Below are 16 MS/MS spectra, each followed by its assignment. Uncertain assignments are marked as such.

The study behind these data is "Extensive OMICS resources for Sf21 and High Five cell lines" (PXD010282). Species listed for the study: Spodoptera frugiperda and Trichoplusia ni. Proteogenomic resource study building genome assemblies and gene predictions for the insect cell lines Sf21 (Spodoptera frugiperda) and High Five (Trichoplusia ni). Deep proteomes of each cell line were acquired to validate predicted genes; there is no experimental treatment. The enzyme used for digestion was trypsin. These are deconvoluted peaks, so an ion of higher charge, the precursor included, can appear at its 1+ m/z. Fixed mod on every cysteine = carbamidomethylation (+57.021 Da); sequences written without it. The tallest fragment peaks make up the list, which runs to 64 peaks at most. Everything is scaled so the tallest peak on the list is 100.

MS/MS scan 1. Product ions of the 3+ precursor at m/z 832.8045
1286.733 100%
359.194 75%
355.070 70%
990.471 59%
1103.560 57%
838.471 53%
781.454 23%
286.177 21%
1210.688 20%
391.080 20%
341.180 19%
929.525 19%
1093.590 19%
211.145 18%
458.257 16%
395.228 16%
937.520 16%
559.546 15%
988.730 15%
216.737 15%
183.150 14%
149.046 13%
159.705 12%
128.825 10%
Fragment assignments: y3 +PDK 359.194; y4 +V 458.257; y5 2+ +I 286.177; y9 929.525; y12 +PLF 1286.733; b7 781.454; b8 +G 838.471; b9 +V 937.520; b12 +SSV 1210.688; y3-H2O 341.180; b11-H2O 1093.590; int(PI-CO) 183.150; int(PI) 211.145
Putative peptide: KDDVPILGVSSVPLFGLSTIVPDK
Est. probability: 90%
Theoretical neutral mass: 2495.3887 Da
Intensity explained: 58%
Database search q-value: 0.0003
Species: Trichoplusia ni

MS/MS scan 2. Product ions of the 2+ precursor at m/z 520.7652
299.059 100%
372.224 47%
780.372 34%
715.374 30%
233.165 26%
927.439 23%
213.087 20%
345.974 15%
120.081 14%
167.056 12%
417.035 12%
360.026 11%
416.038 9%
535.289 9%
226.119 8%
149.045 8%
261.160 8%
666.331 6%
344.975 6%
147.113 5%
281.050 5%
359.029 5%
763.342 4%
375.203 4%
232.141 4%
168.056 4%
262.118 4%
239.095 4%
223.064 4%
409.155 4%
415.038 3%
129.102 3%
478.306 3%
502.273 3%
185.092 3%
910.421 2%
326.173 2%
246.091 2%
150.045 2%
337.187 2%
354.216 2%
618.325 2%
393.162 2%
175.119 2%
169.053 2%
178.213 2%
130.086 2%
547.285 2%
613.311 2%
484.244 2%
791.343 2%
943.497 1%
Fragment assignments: y1 +K 147.113; y3 +PQ 372.224; y4 +Y 535.289; y5 +M 666.331; y6 +N 780.372; y7 +F 927.439; b2 +IF 261.160; b3 +N 375.203; y1-H2O 129.102; y1-NH3 130.086; y3-H2O 354.216; y6-NH3 763.342; y7-NH3 910.421; a2 233.165; int(FNM) 393.162; int(NMY) 409.155; imm(F) 120.081
Putative peptide: IFNMYPQK
Est. probability: 99%
Theoretical neutral mass: 1039.5161 Da
Intensity explained: 40%
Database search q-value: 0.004
Species: Trichoplusia ni

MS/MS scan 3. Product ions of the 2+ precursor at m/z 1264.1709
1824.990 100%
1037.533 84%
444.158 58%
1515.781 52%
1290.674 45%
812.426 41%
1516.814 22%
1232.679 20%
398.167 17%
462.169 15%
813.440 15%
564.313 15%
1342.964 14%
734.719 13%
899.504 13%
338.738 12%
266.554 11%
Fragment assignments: y9 812.426; y11 +PQ 1037.533; y14 +PGV 1290.674; y16 +PQ 1515.781; y19 +PVL 1824.990; b4 462.169; b4-CH4SO 398.167; b4-H2O 444.158
Putative peptide: [Acetyl]-M[Oxidation]NSALKPVLPQPGVPQPGGQASPAK
Est. probability: 90%
Theoretical neutral mass: 2526.3264 Da
Intensity explained: 75%
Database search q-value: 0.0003

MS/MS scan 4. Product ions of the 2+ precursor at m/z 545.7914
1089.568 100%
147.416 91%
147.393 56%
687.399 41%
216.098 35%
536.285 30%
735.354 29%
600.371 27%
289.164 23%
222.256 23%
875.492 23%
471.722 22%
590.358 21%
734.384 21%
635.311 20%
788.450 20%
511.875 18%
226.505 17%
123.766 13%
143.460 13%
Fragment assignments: y6 600.371; y7 +S 687.399; y8 +T 788.450; b2 +TN 216.098
Putative peptide: TNSTSPALATK
Est. probability: 90%
Theoretical neutral mass: 1089.5666 Da
Intensity explained: 19%
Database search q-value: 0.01
Species: Trichoplusia ni

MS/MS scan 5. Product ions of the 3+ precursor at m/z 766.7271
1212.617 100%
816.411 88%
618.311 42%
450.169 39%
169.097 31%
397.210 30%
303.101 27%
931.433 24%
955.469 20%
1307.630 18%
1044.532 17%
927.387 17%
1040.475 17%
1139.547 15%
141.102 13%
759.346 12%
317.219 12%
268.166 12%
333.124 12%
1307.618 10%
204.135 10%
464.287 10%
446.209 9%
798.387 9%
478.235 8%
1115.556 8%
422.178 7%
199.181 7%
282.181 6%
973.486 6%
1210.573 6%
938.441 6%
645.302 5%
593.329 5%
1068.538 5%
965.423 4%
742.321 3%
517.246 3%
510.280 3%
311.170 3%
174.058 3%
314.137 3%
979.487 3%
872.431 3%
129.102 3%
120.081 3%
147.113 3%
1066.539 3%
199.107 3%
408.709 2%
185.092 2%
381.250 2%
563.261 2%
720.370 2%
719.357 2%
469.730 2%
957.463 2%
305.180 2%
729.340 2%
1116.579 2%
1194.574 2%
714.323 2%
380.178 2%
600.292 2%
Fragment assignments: y1 +K 147.113; y3 +AS 305.180; y6 +PSE 618.311; y7 +T 719.357; y8 +P 816.411; y8 2+ 408.709; y9 +D 931.433; y10 +L 1044.532; y11 +A 1115.556; y12 +P 1212.617; b3 +ANM[Oxidation] 333.124; b4 +I 446.209; b5 +A 517.246; b6 +Q 645.302; b7 +N 759.346; b8 +L 872.431; b9 +T 973.486; y1-H2O 129.102; y6-H2O 600.292; b7-NH3 742.321; b9-H2O 955.469; b10-H2O 1068.538; int(PA-CO) 141.102; int(PA) 169.097; int(PS) 185.092; int(PT) 199.107; int(IPA) 282.181; int(DPT) 314.137; int(PALD) 397.210
Putative peptide: ANM[Oxidation]IAQNLTIPALDPTPSEASK
Est. probability: 99%
Theoretical neutral mass: 2297.1573 Da
Intensity explained: 62%
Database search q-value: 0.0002
Species: Trichoplusia ni

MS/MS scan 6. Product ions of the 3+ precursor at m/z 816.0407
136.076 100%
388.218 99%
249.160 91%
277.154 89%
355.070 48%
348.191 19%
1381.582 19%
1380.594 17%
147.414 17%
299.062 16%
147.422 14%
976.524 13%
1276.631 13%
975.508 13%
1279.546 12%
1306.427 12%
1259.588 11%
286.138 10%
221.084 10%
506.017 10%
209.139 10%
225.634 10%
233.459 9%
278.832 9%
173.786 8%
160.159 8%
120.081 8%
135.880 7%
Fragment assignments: y4 388.218; y11 1279.546; y12 +T 1380.594; b2 +YL 277.154; b3 +A 348.191; a2 249.160; int(AVD) 286.138; imm(F) 120.081; imm(Y) 136.076
Putative peptide: YLAVDSFGNVTCESEEKEPGSK
Est. probability: 60%

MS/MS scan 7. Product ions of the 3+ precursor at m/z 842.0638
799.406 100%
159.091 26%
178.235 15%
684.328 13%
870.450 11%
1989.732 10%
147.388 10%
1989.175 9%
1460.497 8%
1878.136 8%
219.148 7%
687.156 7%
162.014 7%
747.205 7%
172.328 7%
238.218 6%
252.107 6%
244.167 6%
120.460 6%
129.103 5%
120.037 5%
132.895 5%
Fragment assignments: y8 799.406; y9 +A 870.450; b5 684.328; y1-H2O 129.103; a2 219.148; int(HN) 252.107; imm(W) 159.091
Putative peptide: VFWHNPENKQENMAPGGQQANK
Est. probability: 60%

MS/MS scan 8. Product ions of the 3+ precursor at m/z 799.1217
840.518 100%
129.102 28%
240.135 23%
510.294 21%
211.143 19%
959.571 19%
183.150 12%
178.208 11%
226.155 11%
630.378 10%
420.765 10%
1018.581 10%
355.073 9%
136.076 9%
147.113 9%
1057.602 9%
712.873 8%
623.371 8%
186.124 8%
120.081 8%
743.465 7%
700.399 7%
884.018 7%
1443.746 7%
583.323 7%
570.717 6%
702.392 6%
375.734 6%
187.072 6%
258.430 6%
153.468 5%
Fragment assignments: y1 +K 147.113; y6 630.378; y7 +L 743.465; y8 +P 840.518; y8 2+ 420.765; y1-H2O 129.102; b2-H2O 240.135; b9-NH3 2+ 510.294; b12-H2O 2+ 712.873; int(LP-CO) 183.150; int(DA) 187.072; int(LP) 211.143; int(PK) 226.155; int(PLIDAI) 623.371; imm(Y) 136.076
Putative peptide: EKTELPKPIYENIPLIDAIAK
Est. probability: 60%

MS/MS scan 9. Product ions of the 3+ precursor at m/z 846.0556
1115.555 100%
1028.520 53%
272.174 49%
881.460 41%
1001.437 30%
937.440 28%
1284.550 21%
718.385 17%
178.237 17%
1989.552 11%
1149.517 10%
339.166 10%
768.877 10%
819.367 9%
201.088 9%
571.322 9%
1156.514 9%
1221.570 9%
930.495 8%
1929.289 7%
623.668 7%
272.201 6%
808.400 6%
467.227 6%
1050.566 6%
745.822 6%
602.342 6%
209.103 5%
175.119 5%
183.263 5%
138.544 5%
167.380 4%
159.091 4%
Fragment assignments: y1 +R 175.119; y2 +P 272.174; y5 +AVE 571.322; y6 +F 718.385; y7 +Y 881.460; y8 +F 1028.520; y9 +S 1115.555; b2 +EA 201.088; b9 1001.437; b12 +PDA 1284.550; b9-CH4SO 937.440; b11-CH4SO 1149.517; b14-H2O 2+ 745.822; b15-H2O 2+ 819.367; int(AH) 209.103
Putative peptide: EAVEGM[Oxidation]RPDPDAHSFYFAVEPR
Est. probability: 90%
Theoretical neutral mass: 2535.1489 Da
Intensity explained: 74%
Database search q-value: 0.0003
Species: Trichoplusia ni

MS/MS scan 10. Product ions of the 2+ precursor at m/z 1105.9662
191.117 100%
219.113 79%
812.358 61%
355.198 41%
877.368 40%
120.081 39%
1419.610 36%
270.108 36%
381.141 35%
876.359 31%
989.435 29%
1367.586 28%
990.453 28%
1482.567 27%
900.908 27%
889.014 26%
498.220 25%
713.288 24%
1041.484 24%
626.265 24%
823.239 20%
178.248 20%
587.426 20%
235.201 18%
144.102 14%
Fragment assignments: y5 626.265; y6 +S 713.288; y7 +Y 876.359; y8 +I 989.435; b2 +AF 219.113; y7-CH4SO 812.358; a2 191.117; int(PDG) 270.108; int(PDGLD) 498.220; imm(F) 120.081
Putative peptide: AFEPDGLDDFDIYSNM[Oxidation]SMK
Est. probability: 45%
Other contenders: AFEPDGLDDFDIYSNMSM[Oxidation]K, 45%
Species: Trichoplusia ni

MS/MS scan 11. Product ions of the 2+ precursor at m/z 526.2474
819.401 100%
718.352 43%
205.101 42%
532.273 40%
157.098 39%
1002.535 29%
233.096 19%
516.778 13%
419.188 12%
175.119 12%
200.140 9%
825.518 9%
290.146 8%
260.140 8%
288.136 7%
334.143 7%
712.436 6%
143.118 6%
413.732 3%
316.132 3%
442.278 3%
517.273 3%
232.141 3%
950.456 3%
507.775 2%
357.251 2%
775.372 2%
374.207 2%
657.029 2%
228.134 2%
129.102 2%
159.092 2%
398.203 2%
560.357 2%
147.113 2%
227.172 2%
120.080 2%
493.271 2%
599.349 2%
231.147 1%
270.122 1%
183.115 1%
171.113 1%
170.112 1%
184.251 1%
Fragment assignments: y1 +R 175.119; y2 +D 290.146; y3 +E 419.188; y4 +L 532.273; y5 +W 718.352; y6 +T 819.401; b2 +TM 233.096; b3 +T 334.143; b3-H2O 316.132; a2 205.101; int(TW-CO) 260.140; int(TW-H2O) 270.122; int(TW) 288.136; imm(W) 159.092
Putative peptide: TMTWLEDR
Est. probability: 99%
Theoretical neutral mass: 1050.4804 Da
Intensity explained: 66%
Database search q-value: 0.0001
Species: Trichoplusia ni

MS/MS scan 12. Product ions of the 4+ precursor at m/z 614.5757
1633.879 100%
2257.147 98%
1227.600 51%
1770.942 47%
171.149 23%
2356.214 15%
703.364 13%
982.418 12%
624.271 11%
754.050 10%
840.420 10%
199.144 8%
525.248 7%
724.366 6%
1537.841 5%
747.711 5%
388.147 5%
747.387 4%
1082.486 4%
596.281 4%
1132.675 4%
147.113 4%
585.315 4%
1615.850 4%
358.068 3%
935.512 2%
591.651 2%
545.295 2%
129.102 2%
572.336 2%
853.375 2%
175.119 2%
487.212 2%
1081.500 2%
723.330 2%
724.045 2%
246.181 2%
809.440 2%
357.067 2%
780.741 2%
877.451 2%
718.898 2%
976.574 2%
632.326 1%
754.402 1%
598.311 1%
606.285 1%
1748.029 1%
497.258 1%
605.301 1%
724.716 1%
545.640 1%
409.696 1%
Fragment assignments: y1 +R 175.119; y9 976.574; y10 +R 1132.675; y15 1633.879; y15 3+ 545.295; y16 +H 1770.942; y17 2+ +V 935.512; y20 3+ +GNE 724.045; y21 +S 2257.147; y22 +V 2356.214; b2 +VV 199.144; y15-H2O 1615.850; y16-NH3 2+ 877.451; b12-NH3 2+ 596.281; a2 171.149; int(SGNE) 388.147
Putative peptide: VVSGNEVHPTSTDRPHVAVLANR
Est. probability: 90%
Theoretical neutral mass: 2454.2728 Da
Intensity explained: 63%
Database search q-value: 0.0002

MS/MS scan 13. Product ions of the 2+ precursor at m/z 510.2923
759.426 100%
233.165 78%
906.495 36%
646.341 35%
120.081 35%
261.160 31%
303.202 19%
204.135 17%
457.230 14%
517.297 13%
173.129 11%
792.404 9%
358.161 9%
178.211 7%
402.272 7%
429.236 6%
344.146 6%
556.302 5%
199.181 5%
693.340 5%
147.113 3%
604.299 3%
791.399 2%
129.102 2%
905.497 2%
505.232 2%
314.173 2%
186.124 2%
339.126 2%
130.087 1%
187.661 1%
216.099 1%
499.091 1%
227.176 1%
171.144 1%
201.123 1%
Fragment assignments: y1 +K 147.113; y2 +G 204.135; y3 +V 303.202; y4 +V 402.272; y5 +D 517.297; y6 +E 646.341; y7 +L 759.426; y8 +F 906.495; b2 +LF 261.160; y1-H2O 129.102; y1-NH3 130.087; y2-H2O 186.124; a2 233.165; int(DVV) 314.173; int(EDV) 344.146; int(LED) 358.161; int(LEDV) 457.230; int(FLED) 505.232; imm(F) 120.081
Putative peptide: LFLEDVVGK
Est. probability: 99%
Theoretical neutral mass: 1018.5699 Da
Intensity explained: 86%
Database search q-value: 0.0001
Species: Trichoplusia ni

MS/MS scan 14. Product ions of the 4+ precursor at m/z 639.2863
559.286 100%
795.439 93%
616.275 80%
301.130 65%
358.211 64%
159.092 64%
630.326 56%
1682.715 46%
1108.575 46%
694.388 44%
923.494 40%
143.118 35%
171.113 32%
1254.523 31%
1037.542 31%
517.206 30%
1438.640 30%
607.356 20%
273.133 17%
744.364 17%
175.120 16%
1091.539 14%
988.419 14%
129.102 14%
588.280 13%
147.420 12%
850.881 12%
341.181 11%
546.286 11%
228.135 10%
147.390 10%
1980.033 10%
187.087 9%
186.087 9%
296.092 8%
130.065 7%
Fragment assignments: y3 +PNK 358.211; y5 +SN 559.286; y6 +A 630.326; y7 +N 744.364; b2 +HY 301.130; b4 +SE 517.206; b5 +V 616.275; b8 +WAD 988.419; b10 +EH 1254.523; b12 +LA 1438.640; b14 +ED 1682.715; y1-H2O 129.102; y3-NH3 341.181; a2 273.133; a5 588.280; int(NA) 186.087; imm(W) 159.092
Putative peptide: HYSEVWADEHLAEDQNASNPNK
Est. probability: 99%
Theoretical neutral mass: 2553.1157 Da
Intensity explained: 59%
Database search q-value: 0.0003

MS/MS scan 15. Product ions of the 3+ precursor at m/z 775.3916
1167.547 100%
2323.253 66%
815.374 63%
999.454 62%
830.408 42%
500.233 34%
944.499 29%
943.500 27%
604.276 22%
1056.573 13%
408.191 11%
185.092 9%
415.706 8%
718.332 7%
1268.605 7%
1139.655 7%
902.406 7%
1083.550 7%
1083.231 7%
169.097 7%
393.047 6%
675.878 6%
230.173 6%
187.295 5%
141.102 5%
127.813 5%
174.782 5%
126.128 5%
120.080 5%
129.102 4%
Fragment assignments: y5 604.276; y6 +N 718.332; y7 +P 815.374; y7 2+ 408.191; y8 +S 902.406; y9 +P 999.454; y9 2+ 500.233; y11 +PA 1167.547; y12 +T 1268.605; b7 830.408; b7 2+ 415.706; b8 +I 943.500; b9 +I 1056.573; y1-H2O 129.102; int(PA-CO) 141.102; int(PA) 169.097; int(PS) 185.092; b8 M+1 944.499
Putative peptide: CTTKPIEIITPAPSPNPCEAK
Est. probability: 90%
Theoretical neutral mass: 2323.1552 Da
Intensity explained: 78%
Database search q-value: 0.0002
Species: Trichoplusia ni

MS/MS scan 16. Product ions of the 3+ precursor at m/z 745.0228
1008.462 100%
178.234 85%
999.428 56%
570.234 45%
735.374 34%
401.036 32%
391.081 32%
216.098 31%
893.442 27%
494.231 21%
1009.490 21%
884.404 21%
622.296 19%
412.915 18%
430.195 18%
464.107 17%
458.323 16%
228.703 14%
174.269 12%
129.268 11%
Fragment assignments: y4 494.231; y5 +Q 622.296; y6 +L 735.374; y8 +SA 893.442; y9 +D 1008.462; y18 2+ 1009.490; b2 +TN 216.098; b4 +VD 430.195; b8 884.404; b9 +D 999.428
Putative peptide: TNVDPELDDLLDSALQDMTK
Est. probability: 90%
Theoretical neutral mass: 2232.0468 Da
Intensity explained: 55%
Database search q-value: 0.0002
Species: Trichoplusia ni